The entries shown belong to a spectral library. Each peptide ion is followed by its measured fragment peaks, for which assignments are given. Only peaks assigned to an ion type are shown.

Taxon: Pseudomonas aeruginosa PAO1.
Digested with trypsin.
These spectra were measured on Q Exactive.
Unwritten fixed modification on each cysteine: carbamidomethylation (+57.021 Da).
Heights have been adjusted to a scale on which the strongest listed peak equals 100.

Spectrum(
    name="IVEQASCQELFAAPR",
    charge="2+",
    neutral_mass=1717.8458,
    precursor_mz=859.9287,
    msms=[(175.119, 17, "y1"), (185.165, 50, "a2"), (213.159, 49, "b2"), (229.119, 6, "int. VE"), (240.098, 26, "int. EQ-H2O"), (258.108, 17, "int. EQ"), (272.172, 55, "y2"), (311.134, 8, "int. EQA-H2O"), (329.145, 8, "int. EQA"), (342.203, 16, "b3"), (343.206, 39, "y3"), (414.246, 43, "y4"), (470.259, 6, "b4"), (541.300, 8, "b5"), (561.311, 43, "y5"), (610.311, 6, "b6-H2O"), (674.398, 29, "y6"), (680.327, 7, "y12-H2O²⁺"), (803.437, 26, "y7"), (931.496, 29, "y8"), (1091.523, 35, "y9"), (1178.562, 100, "y10"), (1249.602, 81, "y11"), (1377.666, 27, "y12"), (1506.710, 25, "y13")]
)
Certainty: 99%

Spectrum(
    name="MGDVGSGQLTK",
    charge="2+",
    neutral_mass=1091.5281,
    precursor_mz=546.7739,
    msms=[(84.082, 20, "imm(K-NH3)"), (86.097, 21, "imm(L/I)"), (104.053, 100, "imm(M)"), (129.103, 29, "y1-H2O"), (130.087, 22, "y1-NH3"), (147.113, 36, "y1"), (189.069, 21, "b2"), (248.162, 6, "y2"), (304.096, 87, "b3"), (633.353, 6, "y6"), (690.379, 99, "y7"), (789.447, 17, "y8"), (904.476, 8, "y9"), (961.489, 25, "y10")]
)
Certainty: 99%

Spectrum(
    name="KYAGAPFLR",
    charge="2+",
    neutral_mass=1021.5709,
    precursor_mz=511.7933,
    msms=[(84.081, 88, "imm(K-NH3)"), (86.097, 100, "imm(L/I)"), (101.108, 5, "a1"), (120.081, 19, "imm(F)"), (136.076, 58, "imm(Y)"), (175.119, 30, "y1"), (292.166, 4, "b2"), (503.278, 4, "p-NH3²⁺"), (532.324, 17, "y4"), (660.383, 16, "y6"), (731.420, 50, "y7"), (894.482, 46, "y8")]
)
Certainty: 99%

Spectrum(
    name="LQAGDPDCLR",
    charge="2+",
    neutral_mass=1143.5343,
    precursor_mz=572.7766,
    msms=[(84.045, 4, "imm(Q-NH3)"), (86.097, 93, "imm(L/I)"), (101.072, 3, "imm(Q)"), (158.093, 3, "y1-NH3"), (175.120, 25, "y1"), (214.155, 3, "a2"), (225.124, 19, "b2-NH3"), (242.150, 49, "b2"), (285.192, 3, "a3"), (288.203, 8, "y2"), (313.188, 21, "b3"), (330.661, 4, "y5²⁺"), (448.233, 13, "y3"), (507.228, 11, "y9-H2O²⁺"), (563.258, 3, "y4"), (660.315, 100, "y5"), (775.346, 5, "y6"), (832.360, 18, "y7"), (903.400, 68, "y8"), (1014.434, 4, "y9-NH3")]
)
Certainty: 99%